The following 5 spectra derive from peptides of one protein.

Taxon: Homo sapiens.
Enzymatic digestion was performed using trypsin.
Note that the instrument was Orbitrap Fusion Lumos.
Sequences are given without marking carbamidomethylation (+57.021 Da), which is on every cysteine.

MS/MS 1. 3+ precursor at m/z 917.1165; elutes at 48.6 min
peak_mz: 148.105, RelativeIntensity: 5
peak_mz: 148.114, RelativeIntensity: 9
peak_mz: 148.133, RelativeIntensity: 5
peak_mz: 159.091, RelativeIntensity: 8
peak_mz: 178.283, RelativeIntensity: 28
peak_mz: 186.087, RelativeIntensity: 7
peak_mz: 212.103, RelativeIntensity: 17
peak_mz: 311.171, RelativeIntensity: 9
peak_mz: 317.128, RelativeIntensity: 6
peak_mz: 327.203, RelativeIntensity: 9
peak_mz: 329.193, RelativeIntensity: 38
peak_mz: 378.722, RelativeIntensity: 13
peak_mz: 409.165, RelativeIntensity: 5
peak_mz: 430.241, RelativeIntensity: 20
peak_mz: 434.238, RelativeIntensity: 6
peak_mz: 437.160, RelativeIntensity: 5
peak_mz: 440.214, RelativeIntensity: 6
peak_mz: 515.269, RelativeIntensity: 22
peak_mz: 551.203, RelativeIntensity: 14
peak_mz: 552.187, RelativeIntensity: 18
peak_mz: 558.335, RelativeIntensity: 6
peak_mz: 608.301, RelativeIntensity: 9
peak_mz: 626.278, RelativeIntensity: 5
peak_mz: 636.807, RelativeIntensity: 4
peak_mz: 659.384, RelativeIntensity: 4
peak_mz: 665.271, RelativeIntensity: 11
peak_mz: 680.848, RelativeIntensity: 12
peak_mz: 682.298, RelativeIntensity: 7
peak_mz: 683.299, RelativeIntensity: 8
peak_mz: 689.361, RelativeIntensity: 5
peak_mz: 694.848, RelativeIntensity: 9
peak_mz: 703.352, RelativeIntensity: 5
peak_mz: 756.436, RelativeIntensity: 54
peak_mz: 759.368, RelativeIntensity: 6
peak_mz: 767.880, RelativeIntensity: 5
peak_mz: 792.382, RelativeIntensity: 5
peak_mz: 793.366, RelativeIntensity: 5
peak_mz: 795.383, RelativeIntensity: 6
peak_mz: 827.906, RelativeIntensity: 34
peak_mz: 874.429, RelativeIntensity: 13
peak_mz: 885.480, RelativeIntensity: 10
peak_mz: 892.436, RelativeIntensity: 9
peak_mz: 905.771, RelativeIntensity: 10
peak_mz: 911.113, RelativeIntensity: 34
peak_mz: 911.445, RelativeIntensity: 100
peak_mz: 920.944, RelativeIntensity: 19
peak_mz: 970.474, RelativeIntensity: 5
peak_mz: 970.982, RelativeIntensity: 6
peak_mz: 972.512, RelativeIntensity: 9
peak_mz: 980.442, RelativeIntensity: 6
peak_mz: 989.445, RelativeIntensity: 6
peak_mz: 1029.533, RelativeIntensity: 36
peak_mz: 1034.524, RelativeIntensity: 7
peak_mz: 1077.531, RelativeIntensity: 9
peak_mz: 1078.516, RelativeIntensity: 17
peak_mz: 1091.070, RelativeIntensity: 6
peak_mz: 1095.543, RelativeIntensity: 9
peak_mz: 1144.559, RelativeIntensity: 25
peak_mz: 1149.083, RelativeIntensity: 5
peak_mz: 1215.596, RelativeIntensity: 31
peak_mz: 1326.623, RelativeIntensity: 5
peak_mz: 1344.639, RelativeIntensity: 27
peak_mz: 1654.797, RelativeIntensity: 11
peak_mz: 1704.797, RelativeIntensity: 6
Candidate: QGMHDLKVWPNVEADGSEPTKTPGR (0.99)
Explained peaks: {"precursor-NH3 3+": 911.445, "y7": 756.436, "y3": 329.193, "y10": 1029.533, "y16 2+": 827.906, "precursor-H2O 3+": 911.113, "y12": 1215.596, "y13": 1344.639, "y11": 1144.559, "y10 2+": 515.269, "y4": 430.241, "y17 2+": 920.944, "b5-NH3": 552.187, "internal PN": 212.103, "b9-NH3": 1078.516, "b5-H2O": 551.203, "y24 3+": 874.429, "y7 2+": 378.722, "y16": 1654.797, "b6-NH3": 665.271, "y8": 885.480, "b9": 1095.543, "internal PTK": 327.203, "b12-NH3 2+": 694.848, "b8-NH3": 892.436, "b9-H2O": 1077.531, "y9": 972.512, "internal PNV": 311.171, "y12 2+": 608.301, "immonium W": 159.091, "y19 2+": 1034.524, "b6": 682.298, "b2": 186.087, "y5": 558.335, "internal PNVE": 440.214, "y20 2+": 1091.070, "b13-NH3 2+": 759.368, "y18 2+ 13C": 970.982, "y8-H2O 2+": 434.238, "b3": 317.128, "b7-NH3": 793.366, "y13-H2O": 1326.623, "b7-H2O": 792.382, "b13 2+": 767.880, "internal PNVEAD": 626.278, "b4-NH3": 437.160, "b12 2+": 703.352, "y18 2+": 970.474, "y6": 659.384}

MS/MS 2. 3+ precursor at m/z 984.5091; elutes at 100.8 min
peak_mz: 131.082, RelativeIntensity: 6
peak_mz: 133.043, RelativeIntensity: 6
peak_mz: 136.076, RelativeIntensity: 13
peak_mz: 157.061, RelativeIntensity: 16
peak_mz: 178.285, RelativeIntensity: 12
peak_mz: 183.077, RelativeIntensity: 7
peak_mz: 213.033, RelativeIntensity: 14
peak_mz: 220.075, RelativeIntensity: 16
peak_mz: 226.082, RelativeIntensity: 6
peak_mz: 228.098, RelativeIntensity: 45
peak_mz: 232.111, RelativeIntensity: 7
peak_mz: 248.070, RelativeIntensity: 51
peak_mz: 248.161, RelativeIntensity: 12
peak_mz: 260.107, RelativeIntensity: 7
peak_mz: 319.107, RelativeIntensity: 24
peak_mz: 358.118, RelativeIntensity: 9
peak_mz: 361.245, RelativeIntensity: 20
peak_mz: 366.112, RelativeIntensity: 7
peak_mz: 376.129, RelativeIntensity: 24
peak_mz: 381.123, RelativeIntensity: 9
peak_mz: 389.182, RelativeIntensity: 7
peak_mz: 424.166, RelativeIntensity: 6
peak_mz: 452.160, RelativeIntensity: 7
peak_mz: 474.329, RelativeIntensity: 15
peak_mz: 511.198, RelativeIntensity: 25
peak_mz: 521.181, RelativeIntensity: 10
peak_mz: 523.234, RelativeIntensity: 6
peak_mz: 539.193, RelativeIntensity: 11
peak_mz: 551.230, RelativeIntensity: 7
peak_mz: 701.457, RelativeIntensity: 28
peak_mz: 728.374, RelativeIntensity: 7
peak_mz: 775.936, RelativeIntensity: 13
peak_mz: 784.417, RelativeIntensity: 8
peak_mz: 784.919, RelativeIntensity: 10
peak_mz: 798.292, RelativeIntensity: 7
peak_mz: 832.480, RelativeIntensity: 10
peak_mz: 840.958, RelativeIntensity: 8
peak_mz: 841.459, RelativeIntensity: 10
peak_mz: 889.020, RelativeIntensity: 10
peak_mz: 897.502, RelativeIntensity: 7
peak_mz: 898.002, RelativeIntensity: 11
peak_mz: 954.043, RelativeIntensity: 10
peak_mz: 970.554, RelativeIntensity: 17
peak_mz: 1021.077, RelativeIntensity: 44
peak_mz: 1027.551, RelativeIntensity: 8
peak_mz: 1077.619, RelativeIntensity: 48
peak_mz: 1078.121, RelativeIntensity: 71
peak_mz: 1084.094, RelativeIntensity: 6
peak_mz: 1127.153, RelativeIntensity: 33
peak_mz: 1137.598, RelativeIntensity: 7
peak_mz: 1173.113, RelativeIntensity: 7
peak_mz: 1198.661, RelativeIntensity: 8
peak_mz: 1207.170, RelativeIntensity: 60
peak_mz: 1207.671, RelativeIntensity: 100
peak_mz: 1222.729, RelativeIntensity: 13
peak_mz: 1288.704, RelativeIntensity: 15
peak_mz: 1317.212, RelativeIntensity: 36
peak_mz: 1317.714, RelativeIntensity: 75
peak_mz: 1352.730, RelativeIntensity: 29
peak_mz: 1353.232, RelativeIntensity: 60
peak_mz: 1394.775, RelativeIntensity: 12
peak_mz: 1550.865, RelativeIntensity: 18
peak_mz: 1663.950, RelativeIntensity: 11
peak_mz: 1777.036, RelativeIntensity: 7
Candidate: SCAGYCVITYILGVGDRHLDNLLLTK (0.99)
Explained peaks: {"y21 2+ 13C": 1207.671, "y23 2+ 13C": 1317.714, "y19 2+ 13C": 1078.121, "y24 2+ 13C": 1353.232, "y21 2+": 1207.170, "b2": 248.070, "y19 2+": 1077.619, "y18 2+": 1021.077, "y23 2+": 1317.212, "y20 2+": 1127.153, "y24 2+": 1352.730, "y6": 701.457, "a5": 511.198, "b4": 376.129, "b3": 319.107, "y3": 361.245, "y14": 1550.865, "y17 2+": 970.554, "a2": 220.075, "y22 2+": 1288.704, "y4": 474.329, "immonium Y": 136.076, "y14 2+": 775.936, "y10": 1222.729, "y2": 248.161, "y12": 1394.775, "y15": 1663.950, "b5": 539.193, "y16 2+": 889.020, "b5-H2O": 521.181, "y15 2+": 832.480, "b4-H2O": 358.118, "internal GYC": 381.123, "y21-NH3 2+": 1198.661, "internal CV-CO": 232.111, "internal CV": 260.107, "b7": 798.292, "internal CAGY": 452.160, "y16": 1777.036, "immonium C(cam)": 133.043}

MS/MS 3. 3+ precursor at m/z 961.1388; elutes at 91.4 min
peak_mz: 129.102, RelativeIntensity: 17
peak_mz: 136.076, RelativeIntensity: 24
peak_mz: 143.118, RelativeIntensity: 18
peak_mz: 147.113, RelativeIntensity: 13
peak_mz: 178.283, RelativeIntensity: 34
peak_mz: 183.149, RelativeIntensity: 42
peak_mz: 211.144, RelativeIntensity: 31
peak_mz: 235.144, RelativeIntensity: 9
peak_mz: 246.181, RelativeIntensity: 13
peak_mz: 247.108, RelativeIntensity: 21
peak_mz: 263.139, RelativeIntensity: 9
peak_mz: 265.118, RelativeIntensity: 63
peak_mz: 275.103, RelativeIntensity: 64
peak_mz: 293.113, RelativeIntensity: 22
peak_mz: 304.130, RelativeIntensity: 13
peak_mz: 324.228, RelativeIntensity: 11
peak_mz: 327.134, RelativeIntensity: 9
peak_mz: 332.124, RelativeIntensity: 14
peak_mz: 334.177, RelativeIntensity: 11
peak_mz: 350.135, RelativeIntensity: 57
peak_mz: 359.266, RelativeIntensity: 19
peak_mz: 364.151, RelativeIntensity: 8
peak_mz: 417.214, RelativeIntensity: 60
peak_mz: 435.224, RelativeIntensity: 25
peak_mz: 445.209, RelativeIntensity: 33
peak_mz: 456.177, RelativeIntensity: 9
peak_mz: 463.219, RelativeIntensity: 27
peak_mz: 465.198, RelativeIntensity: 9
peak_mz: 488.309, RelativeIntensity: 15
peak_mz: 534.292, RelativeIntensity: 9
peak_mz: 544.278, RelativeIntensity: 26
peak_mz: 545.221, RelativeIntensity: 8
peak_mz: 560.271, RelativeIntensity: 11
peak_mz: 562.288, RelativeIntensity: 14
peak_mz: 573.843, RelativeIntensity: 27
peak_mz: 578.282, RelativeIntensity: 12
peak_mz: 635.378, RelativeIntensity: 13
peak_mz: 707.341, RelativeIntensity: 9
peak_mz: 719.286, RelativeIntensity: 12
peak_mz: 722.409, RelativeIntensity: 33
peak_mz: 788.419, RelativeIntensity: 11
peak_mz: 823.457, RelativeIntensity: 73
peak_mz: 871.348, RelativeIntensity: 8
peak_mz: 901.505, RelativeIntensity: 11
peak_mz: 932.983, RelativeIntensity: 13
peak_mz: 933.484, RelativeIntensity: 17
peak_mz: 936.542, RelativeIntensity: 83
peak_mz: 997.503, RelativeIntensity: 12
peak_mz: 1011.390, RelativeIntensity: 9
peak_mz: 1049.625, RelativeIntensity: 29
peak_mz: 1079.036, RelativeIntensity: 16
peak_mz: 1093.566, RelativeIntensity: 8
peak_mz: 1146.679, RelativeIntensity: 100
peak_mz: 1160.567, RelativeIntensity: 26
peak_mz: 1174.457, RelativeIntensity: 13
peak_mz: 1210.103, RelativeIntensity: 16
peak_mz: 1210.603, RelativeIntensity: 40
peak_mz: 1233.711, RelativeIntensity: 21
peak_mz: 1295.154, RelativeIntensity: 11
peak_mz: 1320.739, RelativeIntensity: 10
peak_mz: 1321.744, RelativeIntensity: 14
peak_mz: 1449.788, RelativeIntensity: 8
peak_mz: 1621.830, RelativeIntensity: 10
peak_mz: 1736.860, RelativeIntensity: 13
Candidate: EYGIVYYEKDGDESSPILTSFELVK (0.99)
Explained peaks: {"y10": 1146.679, "y8": 936.542, "y7": 823.457, "b2-H2O": 275.103, "a2": 265.118, "b3": 350.135, "internal PI-CO": 183.149, "y21 2+ 13C": 1210.603, "b4-H2O": 445.209, "y6": 722.409, "internal PI": 211.144, "y9": 1049.625, "y10 2+": 573.843, "b4": 463.219, "b5-H2O": 544.278, "y20 2+": 1160.567, "a4": 435.224, "immonium Y": 136.076, "b2": 293.113, "y11": 1233.711, "y3": 359.266, "y1-H2O": 129.102, "y17 2+ 13C": 933.484, "y19 2+": 1079.036, "y21 2+": 1210.103, "y4": 488.309, "b5": 562.288, "b3-H2O": 332.124, "y12 13C": 1321.744, "y2": 246.181, "y5": 635.378, "y17 2+": 932.983, "y1": 147.113, "y16": 1736.860, "y18 2+": 997.503, "internal YGI": 334.177, "internal PIL": 324.228, "y23 2+": 1295.154, "y12": 1320.739, "y15": 1621.830, "internal YY": 327.134, "internal VY-CO": 235.144, "internal TSFE": 465.198, "internal VY": 263.139, "b6-H2O": 707.341, "a5": 534.292, "internal YYE": 456.177, "internal SFE": 364.151, "y13": 1449.788}

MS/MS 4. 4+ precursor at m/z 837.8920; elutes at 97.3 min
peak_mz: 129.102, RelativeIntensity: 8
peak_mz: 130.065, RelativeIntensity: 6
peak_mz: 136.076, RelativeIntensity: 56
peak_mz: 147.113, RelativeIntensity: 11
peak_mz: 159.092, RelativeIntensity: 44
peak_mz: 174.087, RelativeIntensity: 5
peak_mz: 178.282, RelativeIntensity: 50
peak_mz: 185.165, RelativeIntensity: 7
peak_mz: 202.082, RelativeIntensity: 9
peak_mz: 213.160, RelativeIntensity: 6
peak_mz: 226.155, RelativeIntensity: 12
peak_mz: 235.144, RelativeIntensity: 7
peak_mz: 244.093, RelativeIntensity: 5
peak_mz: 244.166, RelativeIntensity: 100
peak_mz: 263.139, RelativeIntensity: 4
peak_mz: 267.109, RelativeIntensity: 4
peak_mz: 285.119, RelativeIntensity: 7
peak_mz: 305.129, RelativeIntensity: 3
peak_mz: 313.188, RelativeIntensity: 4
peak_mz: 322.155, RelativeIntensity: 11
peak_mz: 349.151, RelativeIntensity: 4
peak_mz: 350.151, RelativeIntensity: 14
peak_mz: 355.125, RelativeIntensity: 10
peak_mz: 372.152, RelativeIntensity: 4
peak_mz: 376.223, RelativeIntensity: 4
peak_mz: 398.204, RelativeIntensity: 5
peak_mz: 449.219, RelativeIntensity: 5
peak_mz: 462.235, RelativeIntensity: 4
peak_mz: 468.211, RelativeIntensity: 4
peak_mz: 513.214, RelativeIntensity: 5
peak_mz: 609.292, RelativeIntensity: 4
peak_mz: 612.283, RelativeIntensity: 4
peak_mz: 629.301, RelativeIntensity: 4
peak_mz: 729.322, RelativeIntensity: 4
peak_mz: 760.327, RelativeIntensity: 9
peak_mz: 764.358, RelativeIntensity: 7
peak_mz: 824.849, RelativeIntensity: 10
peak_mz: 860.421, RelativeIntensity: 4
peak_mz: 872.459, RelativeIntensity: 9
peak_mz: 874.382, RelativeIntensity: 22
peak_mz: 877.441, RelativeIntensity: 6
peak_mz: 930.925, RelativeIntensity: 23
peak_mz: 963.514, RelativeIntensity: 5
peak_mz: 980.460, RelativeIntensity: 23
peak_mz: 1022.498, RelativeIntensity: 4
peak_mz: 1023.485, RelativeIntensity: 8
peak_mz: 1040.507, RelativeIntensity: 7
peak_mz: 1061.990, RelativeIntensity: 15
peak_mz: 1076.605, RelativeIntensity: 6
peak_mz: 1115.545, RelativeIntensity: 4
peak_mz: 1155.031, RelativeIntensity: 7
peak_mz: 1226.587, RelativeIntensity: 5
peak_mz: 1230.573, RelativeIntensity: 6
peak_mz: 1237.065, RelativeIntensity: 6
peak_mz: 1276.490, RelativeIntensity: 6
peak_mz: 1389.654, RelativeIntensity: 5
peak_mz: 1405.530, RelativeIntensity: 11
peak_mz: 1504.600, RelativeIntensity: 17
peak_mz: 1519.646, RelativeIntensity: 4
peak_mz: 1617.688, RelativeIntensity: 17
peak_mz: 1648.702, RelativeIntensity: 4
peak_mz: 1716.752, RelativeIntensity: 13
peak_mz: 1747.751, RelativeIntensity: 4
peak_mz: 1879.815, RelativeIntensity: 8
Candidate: NSTLANYLYWYVIVECEDQDTQQRDPK (0.99)
Explained peaks: {"y2": 244.166, "immonium Y": 136.076, "immonium W": 159.092, "y15 2+": 930.925, "y16 2+": 980.460, "y14 2+": 874.382, "y17 2+": 1061.990, "internal YW": 350.151, "y2-H2O": 226.155, "internal YW-CO": 322.155, "y1": 147.113, "y13 2+": 824.849, "y7": 872.459, "y12 2+": 760.327, "b2": 202.082, "y1-H2O": 129.102, "b9-NH3": 1023.485, "b3-H2O": 285.119, "internal VI-CO": 185.165, "b7": 764.358, "b9": 1040.507, "y18 2+": 1155.031, "internal YV-CO": 235.144, "b8": 877.441, "y10": 1230.573, "internal VI": 213.160, "internal DQ": 244.093, "a2": 174.087, "b10": 1226.587, "b4-H2O": 398.204, "internal WYV": 449.219, "internal YWY": 513.214, "b11": 1389.654, "y9": 1115.545, "internal ANY": 349.151, "b8-NH3": 860.421, "b9-H2O": 1022.498, "internal YVI": 376.223, "internal YV": 263.139, "y13": 1648.702, "y14": 1747.751, "internal LANY": 462.235, "y12": 1519.646, "internal YWYV": 612.283}

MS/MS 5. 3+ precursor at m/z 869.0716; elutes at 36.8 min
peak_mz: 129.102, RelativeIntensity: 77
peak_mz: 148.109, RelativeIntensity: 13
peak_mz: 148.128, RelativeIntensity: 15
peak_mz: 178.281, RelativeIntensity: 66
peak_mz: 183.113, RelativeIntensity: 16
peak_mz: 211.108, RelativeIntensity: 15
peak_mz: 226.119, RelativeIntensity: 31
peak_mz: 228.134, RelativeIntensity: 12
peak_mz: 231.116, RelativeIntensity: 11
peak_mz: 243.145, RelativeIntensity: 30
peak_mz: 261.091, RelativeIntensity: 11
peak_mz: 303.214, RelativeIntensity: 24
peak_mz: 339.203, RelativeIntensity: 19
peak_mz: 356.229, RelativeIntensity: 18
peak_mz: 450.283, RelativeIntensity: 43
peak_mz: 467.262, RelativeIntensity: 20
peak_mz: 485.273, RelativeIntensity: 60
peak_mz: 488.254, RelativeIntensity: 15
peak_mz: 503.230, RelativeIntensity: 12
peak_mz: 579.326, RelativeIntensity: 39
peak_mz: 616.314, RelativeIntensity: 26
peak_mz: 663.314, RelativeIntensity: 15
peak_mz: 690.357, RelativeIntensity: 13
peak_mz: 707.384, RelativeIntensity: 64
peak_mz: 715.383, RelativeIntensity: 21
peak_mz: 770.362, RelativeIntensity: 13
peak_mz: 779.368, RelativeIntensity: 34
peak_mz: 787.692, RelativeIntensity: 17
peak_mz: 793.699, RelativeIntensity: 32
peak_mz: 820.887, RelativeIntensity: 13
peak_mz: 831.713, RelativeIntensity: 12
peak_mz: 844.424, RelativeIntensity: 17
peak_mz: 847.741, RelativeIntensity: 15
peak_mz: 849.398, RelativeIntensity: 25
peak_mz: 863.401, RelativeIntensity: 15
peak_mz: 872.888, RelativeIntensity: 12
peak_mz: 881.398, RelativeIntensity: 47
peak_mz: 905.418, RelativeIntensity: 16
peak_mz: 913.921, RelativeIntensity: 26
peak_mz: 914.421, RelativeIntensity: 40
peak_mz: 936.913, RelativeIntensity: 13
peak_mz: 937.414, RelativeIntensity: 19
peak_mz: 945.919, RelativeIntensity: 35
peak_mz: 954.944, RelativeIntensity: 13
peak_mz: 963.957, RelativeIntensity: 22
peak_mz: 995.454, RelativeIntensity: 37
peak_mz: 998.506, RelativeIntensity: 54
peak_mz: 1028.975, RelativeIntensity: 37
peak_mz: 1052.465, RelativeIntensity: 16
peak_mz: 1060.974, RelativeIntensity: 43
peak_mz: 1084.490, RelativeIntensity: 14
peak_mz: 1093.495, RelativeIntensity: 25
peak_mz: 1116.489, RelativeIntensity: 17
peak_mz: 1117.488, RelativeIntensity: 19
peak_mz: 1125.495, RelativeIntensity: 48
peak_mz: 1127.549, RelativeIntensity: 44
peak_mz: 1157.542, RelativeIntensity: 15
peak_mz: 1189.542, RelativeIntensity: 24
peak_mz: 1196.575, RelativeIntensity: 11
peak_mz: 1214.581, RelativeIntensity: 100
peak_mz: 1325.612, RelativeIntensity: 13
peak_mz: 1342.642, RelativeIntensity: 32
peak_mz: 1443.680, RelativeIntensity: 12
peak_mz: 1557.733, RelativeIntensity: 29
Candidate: LNKEMVEGM[Oxidation]GGTQSEQYQEFRK (0.99)
Explained peaks: {"y9": 1214.581, "y1-H2O": 129.102, "y5": 707.384, "b4": 485.273, "y7": 998.506, "y19 2+": 1125.495, "y15 2+": 881.398, "y8": 1127.549, "y3": 450.283, "y18 2+": 1060.974, "y16-CH4SO 2+ 13C": 914.421, "y4": 579.326, "y18-CH4SO 2+": 1028.975, "y17 2+": 995.454, "y16 2+": 945.919, "y13 2+": 779.368, "y10": 1342.642, "internal NK": 243.145, "y13": 1557.733, "y16-CH4SO 2+": 913.921, "b5": 616.314, "y15-CH4SO 2+": 849.398, "y19-CH4SO 2+": 1093.495, "y2": 303.214, "y20 2+": 1189.542, "b6": 715.383, "b4-H2O": 467.262, "b3-NH3": 339.203, "y16-NH3 2+": 937.414, "b3": 356.229, "b7": 844.424, "y19-H2O 2+": 1116.489, "y18-NH3 2+": 1052.465, "precursor-CH4SO 3+": 847.741, "precursor-NH3 3+": 863.401, "y10-NH3 2+": 663.314, "internal KEMV": 488.254, "b2-NH3": 211.108, "y20-CH4SO 2+": 1157.542, "y16-H2O 2+": 936.913, "y13-H2O 2+": 770.362, "y5-NH3": 690.357, "y10-NH3": 1325.612, "y11": 1443.680, "b2": 228.134, "y15-NH3 2+": 872.888, "internal NKEM": 503.230, "internal EM": 261.091, "y9-H2O": 1196.575, "internal MV": 231.116}

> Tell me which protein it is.
Phosphatidylinositol 3-kinase catalytic subunit type 3 (PIK3C3, Q8NEB9).

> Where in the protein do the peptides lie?
QGMHDLKVWPNVEADGSEPTKTPGR (138-162), EYGIVYYEKDGDESSPILTSFELVK (230-254), NSTLANYLYWYVIVECEDQDTQQRDPK (486-512), SCAGYCVITYILGVGDRHLDNLLLTK (728-753), LNKEMVEGMGGTQSEQYQEFRK (779-800).

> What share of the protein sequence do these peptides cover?
14% of the protein: 125 of 887 residues.